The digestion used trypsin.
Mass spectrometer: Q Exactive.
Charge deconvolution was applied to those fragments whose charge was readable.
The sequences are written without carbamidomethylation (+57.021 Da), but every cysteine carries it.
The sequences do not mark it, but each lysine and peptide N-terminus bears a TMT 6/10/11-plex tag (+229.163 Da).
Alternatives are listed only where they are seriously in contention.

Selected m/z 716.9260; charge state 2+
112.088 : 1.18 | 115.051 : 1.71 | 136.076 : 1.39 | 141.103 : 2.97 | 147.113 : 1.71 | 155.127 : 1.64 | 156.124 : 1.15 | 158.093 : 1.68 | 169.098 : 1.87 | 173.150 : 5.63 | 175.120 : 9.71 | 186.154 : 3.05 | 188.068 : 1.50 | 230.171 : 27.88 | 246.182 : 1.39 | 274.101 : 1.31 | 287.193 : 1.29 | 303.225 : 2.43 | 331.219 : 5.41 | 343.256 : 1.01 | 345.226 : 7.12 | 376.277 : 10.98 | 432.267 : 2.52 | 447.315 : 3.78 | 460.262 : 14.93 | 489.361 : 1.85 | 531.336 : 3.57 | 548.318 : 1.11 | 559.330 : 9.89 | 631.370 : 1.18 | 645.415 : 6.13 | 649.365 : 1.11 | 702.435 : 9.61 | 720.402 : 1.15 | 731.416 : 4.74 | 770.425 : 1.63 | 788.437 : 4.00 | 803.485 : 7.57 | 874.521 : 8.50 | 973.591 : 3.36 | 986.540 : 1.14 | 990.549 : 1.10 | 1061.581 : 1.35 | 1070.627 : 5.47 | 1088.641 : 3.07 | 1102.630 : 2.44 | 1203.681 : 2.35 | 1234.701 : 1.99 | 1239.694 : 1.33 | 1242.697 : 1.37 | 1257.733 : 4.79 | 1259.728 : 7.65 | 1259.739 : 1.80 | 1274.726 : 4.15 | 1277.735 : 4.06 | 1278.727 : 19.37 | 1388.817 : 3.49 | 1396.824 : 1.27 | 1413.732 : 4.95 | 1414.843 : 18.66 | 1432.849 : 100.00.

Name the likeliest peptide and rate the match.
TEVATGPTAK 0.99

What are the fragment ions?
230.171	whole tag
303.225	a(1)
331.219	b(1)
376.277	y(1)
432.267	a(2)
447.315	y(2)
460.262	b(2)
531.336	a(3)
559.330	b(3)
645.415	y(4)
702.435	y(5)
731.416	b(5)
770.425	b(6)-H2O
788.437	b(6)
803.485	y(6)
874.521	y(7)
973.591	y(8)
986.540	b(8)
1102.630	y(9)
1432.849	precursor

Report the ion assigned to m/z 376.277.
The peak at m/z 376.277 belongs to y(1), i.e. the last residue (K), charge 1+.

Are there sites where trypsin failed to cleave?
No site was missed.

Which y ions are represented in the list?
y1, y2, y4, y5, y6, y7, y8 and y9.

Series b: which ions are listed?
b1, b2, b3, b5, b6 and b8.